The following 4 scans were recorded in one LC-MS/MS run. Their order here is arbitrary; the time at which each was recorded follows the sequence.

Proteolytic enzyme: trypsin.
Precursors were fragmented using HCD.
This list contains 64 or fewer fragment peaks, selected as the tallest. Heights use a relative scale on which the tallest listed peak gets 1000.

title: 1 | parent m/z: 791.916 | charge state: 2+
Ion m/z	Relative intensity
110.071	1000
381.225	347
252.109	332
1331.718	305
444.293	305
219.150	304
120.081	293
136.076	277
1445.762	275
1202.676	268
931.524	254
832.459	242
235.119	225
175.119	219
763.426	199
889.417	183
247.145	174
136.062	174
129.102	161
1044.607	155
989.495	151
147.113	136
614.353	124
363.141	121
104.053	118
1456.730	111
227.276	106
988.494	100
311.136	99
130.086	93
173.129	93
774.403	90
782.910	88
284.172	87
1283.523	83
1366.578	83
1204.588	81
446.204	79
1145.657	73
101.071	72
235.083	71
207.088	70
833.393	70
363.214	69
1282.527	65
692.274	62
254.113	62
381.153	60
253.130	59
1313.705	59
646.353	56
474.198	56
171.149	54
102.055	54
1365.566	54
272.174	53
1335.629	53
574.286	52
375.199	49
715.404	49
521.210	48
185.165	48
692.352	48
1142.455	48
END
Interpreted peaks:
  175.119 y1 +R
  444.293 y4 +GVI
  646.353 y6 +SD
  832.459 y8 +SV
  931.524 y9 +V
  1044.607 y10 +I
  1145.657 y11 +T
  1202.676 y12 +G
  1331.718 y13 +E
  1445.762 y14 +N
  252.109 b2 +HN
  381.153 b3 +E
  1313.705 y13-H2O
  235.083 b2-NH3
  363.141 b3-H2O
  521.210 b5-H2O
  782.910 p-H2O²⁺
  102.055 Imm-E
  110.071 Imm-H
Proposed peptide: HNEGTIVSVSDGVIR (0.99)
Eluted at 30.5 min

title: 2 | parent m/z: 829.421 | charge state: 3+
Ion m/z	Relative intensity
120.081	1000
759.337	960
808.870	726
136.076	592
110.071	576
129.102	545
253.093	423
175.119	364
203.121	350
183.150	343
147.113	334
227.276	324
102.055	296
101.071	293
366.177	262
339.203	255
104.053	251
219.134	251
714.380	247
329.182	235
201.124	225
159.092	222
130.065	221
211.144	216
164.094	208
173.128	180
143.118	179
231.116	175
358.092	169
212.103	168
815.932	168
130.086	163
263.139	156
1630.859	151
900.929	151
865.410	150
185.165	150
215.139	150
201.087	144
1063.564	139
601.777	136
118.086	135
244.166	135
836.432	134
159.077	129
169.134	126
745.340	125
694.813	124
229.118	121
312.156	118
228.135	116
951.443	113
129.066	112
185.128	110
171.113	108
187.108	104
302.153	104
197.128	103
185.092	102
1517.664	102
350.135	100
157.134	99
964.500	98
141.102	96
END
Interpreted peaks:
  118.086 y1 +V
  219.134 y2 +T
  253.093 b2 +DH
  366.177 b3 +L
  951.443 b8
  601.777 b10²⁺ +HN
  694.813 b11²⁺ +W
  1517.664 b12 +E
  759.337 b12²⁺
  808.870 b13²⁺ +V
  865.410 b14²⁺ +L
  900.929 b15²⁺ +A
  201.124 y2-H2O
  329.182 y3-H2O
  339.203 int. PIQ
  101.071 Imm-Q
  102.055 Imm-E
  110.071 Imm-H
  159.092 Imm-W
Proposed peptide: DHLLDELDHNWEVLAEPIQTV (0.90)
Eluted at 81.7 min

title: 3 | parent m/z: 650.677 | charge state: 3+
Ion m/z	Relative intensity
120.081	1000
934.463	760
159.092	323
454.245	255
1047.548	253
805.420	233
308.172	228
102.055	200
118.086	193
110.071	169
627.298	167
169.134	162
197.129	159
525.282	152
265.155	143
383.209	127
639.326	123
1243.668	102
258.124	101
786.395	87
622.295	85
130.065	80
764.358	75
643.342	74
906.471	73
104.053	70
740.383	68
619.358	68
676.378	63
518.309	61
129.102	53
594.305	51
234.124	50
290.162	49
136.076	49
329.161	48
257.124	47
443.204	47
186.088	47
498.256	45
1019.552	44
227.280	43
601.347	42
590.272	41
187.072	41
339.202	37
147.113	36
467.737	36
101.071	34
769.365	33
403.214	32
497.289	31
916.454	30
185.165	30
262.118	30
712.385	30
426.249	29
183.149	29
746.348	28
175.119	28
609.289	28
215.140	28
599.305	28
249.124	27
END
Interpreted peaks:
  118.086 y1 +V
  265.155 y2 +F
  308.172 b3 +AVH
  518.309 b5 +PL
  619.358 b6 +T
  676.378 b7 +G
  805.420 b8 +E
  403.214 b8²⁺
  934.463 b9 +E
  467.737 b9²⁺
  1047.548 b10 +I
  1243.668 b12 +PV
  290.162 b3-H2O
  601.347 b6-H2O
  916.454 b9-H2O
  906.471 a9
  1019.552 a10
  169.134 int. PV-CO
  186.088 int. AN
  187.072 int. GE
  197.129 int. PV
  215.140 int. LT
  234.124 int. NF-CO
  257.124 int. AAN
  258.124 int. WA
  262.118 int. NF
  329.161 int. WAA
  383.209 int. PVW
  443.204 int. WAAN
  454.245 int. PVWA
  498.256 int. PLTGE
  525.282 int. PVWAA
  627.298 int. PLTGEE
  639.326 int. PVWAAN
  102.055 Imm-E
  110.071 Imm-H
  120.081 Imm-F
  159.092 Imm-W
Proposed peptide: AVHPLTGEEIPVWAANFV (0.99)
Eluted at 75.5 min

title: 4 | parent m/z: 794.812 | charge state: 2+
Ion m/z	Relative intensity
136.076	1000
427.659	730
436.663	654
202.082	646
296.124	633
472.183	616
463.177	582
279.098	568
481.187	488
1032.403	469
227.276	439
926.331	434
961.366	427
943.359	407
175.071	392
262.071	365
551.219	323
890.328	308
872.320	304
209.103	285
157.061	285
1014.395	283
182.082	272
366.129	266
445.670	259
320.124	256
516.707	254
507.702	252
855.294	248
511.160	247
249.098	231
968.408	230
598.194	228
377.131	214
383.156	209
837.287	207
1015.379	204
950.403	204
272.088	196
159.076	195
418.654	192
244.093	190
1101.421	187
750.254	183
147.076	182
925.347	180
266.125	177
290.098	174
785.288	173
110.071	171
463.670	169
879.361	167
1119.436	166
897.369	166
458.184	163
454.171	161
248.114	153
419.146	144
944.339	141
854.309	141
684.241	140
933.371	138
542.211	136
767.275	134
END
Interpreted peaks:
  182.082 y1 +Y
  296.124 y2 +N
  383.156 y3 +S
  266.125 b2 +QH
  890.328 b8
  445.670 b8²⁺
  961.366 b9 +A
  481.187 b9²⁺
  1032.403 b10 +A
  516.707 b10²⁺
  1119.436 b11 +S
  279.098 y2-NH3
  366.129 y3-NH3
  248.114 b2-H2O
  249.098 b2-NH3
  511.160 b4-NH3
  598.194 b5-NH3
  684.241 b6-H2O
  785.288 b7-H2O
  872.320 b8-H2O
  436.663 b8-H2O²⁺
  897.369 b9-CH4SO
  943.359 b9-H2O
  944.339 b9-NH3
  472.183 b9-H2O²⁺
  968.408 b10-CH4SO
  1014.395 b10-H2O
  1015.379 b10-NH3
  507.702 b10-H2O²⁺
  1101.421 b11-H2O
  551.219 b11-H2O²⁺
  933.371 a9
  147.076 int. SS-CO
  157.061 int. SS-H2O
  159.076 int. SA
  175.071 int. SS
  202.082 int. SN
  272.088 int. DSS-H2O
  290.098 int. DSS
  110.071 Imm-H
  136.076 Imm-Y
Proposed peptide: QHM[+15.9949]DSSTSAASSSNY (0.99)
Eluted at 6.0 min